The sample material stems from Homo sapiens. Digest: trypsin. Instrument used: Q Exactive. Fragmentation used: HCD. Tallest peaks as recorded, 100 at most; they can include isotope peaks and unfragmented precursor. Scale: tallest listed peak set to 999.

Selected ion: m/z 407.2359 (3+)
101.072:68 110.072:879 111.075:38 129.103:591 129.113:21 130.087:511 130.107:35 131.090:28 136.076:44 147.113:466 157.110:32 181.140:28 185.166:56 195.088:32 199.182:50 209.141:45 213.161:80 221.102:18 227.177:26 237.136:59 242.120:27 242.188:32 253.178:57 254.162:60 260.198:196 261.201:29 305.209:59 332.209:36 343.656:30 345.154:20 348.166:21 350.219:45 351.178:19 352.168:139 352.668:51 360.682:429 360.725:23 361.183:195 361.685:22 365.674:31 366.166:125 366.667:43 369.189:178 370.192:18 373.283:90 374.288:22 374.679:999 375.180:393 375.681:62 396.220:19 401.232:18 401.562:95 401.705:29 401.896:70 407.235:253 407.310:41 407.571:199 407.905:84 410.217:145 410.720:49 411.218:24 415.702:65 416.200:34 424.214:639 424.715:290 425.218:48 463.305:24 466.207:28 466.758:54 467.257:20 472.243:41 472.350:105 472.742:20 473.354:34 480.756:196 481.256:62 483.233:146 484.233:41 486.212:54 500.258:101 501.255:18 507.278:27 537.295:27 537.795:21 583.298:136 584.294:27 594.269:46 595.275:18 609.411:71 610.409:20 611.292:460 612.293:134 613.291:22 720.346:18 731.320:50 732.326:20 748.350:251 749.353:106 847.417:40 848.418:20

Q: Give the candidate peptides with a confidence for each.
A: RPDNQHVILK - 0.99

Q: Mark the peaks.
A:
ion	m/z
Imm-Q	101.072
Imm-H	110.072
Imm-H M+1	111.075
y_1-H2O	129.103
a_1	129.113
y_1-NH3	130.087
y_1-H2O M+1	130.107
y_1-NH3 M+1	131.090
y_1	147.113
internal VI-CO	185.166
internal IL-CO	199.182
internal VI	213.161
internal IL	227.177
b_2-NH3	237.136
b_4^2+	242.120
y_2-H2O	242.188
b_2	254.162
y_2	260.198
y_2 M+1	261.201
y_5^2+	305.209
internal HVI	350.219
b_3-H2O	351.178
y_6-NH3^2+	360.725
b_6-H2O^2+	365.674
b_6-NH3^2+	366.166
b_6-NH3^2+ M+1	366.667
b_3	369.189
b_3 M+1	370.192
y_3	373.283
y_3 M+1	374.288
b_6^2+	374.679
b_6^2+ M+1	375.180
b_6^2+ M+2	375.681
p-H2O^3+	401.232
p-NH3^3+	401.562
p-NH3^3+ M+1	401.896
p^3+	407.235
p^3+ M+1	407.571
p^3+ M+2	407.905
b_7-NH3^2+	415.702
b_7-NH3^2+ M+1	416.200
b_7^2+	424.214
b_7^2+ M+1	424.715
b_7^2+ M+2	425.218
internal HVIL	463.305
b_4-NH3	466.207
b_8-NH3^2+	472.243
y_4	472.350
b_8-NH3^2+ M+1	472.742
y_4 M+1	473.354
b_8^2+	480.756
b_8^2+ M+1	481.256
b_4	483.233
b_4 M+1	484.233
b_9^2+	537.295
b_9^2+ M+1	537.795
a_5	583.298
b_5-NH3	594.269
b_5-NH3 M+1	595.275
y_5	609.411
y_5 M+1	610.409
b_5	611.292
b_5 M+1	612.293
b_6-NH3	731.320
b_6-NH3 M+1	732.326
b_6	748.350
b_6 M+1	749.353
b_7	847.417
b_7 M+1	848.418

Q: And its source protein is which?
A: Mucin-2 (MUC2, Q02817), residues 5109 to 5118.